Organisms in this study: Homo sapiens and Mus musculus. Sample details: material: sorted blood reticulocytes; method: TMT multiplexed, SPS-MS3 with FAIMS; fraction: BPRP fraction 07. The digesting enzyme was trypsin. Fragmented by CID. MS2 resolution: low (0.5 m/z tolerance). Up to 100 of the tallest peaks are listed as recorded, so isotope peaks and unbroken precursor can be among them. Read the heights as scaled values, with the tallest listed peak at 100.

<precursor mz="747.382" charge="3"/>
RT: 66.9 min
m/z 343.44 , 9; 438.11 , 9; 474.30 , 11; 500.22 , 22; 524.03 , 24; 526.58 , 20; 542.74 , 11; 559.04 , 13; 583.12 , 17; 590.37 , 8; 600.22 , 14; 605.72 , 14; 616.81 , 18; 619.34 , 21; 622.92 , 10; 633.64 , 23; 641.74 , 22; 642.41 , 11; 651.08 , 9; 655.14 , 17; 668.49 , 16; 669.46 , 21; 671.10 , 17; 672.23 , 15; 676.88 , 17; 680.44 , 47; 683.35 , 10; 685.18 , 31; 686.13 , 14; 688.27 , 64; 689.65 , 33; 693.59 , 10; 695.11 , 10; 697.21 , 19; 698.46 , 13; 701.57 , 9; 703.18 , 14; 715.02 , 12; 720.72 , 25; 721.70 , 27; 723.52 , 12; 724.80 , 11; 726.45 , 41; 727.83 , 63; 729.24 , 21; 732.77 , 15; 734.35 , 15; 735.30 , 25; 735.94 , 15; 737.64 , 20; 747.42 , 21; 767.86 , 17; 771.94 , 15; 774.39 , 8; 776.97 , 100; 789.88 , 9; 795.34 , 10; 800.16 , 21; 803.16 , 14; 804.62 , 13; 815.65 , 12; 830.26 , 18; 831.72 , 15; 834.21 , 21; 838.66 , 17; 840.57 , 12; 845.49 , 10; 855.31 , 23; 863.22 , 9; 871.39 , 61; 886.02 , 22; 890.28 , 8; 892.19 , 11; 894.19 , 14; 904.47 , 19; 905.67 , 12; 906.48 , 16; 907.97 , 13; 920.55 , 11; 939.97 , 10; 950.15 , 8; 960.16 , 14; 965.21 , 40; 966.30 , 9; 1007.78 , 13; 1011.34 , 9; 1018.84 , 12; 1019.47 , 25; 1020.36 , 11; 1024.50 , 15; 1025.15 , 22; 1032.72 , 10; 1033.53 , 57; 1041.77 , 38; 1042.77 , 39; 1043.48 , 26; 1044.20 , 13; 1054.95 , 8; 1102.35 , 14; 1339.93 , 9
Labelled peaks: -
Candidates, best first: unidentified
Precursor neutral mass: 2239.124 Da